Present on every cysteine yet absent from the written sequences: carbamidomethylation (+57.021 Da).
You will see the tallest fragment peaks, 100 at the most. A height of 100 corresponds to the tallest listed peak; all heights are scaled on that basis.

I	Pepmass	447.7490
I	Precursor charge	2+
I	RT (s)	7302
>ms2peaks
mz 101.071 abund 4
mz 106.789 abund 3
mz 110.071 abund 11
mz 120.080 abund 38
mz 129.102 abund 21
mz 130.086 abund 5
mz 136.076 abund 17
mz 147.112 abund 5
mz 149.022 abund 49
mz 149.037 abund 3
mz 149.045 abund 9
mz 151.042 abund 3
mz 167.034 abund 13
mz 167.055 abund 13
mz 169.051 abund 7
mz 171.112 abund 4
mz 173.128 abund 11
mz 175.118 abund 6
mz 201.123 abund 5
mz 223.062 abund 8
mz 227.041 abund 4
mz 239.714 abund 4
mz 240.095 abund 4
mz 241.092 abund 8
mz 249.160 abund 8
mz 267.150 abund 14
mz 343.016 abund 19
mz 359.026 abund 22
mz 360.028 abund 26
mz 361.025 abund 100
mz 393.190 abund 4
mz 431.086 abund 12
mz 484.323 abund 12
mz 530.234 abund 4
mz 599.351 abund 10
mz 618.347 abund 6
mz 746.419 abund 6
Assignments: no assignments
Assignment: no reliable match
Precursor neutral mass: 893.483 Da

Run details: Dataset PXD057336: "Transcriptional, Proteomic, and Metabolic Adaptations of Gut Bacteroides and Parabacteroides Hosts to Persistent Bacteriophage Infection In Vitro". Enzyme used for proteolysis: trypsin. Instrument: Orbitrap Exploris 480; fragmentation: HCD.